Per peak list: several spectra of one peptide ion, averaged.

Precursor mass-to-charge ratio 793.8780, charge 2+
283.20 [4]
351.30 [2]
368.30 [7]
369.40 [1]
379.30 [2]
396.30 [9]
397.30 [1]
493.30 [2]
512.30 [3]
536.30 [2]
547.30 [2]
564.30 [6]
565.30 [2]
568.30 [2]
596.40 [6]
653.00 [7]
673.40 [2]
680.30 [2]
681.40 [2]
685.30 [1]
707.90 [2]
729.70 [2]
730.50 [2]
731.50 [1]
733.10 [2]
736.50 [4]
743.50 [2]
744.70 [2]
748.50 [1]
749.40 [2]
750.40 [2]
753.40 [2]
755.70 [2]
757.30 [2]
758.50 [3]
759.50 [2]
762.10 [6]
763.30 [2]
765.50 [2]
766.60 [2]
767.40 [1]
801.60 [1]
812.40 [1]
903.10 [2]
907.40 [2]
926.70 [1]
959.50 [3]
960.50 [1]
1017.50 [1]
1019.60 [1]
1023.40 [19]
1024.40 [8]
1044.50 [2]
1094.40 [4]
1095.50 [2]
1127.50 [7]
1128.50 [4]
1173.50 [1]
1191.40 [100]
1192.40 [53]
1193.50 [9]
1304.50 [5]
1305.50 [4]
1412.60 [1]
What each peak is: 283.20 [b3]; 368.30 [a4]; 379.30 [b4-NH3]; 396.30 [b4]; 397.30 [b4 iso1]; 512.30 [y8 2+]; 536.30 [a6]; 547.30 [b6-NH3]; 564.30 [b6]; 565.30 [b6 iso1]; 596.40 [y10 2+]; 653.00 [y11 2+]; 681.40 [y5]; 707.90 [y12-H2O 2+]; 758.50 [b8-NH3]; 1023.40 [y8]; 1024.40 [y8 iso1]; 1094.40 [y9]; 1095.50 [y9 iso1]; 1191.40 [y10]; 1192.40 [y10 iso1]; 1304.50 [y11]; 1305.50 [y11 iso1]
Ranking:
1) GPQLPAPNMLM(ox)MDR 60%
2) GPQLPAPNMLMM(ox)DR 35%
These differ only in where the modification sits.
Protein: 3-hydroxydecanoyl-[acyl-carrier-protein] dehydratase (fabA, P0A6Q3)
Location: 26-39

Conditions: The specimen is from Escherichia coli. Fragmentation was done with CID. Fragment masses are of low resolution, good to about 0.5 m/z.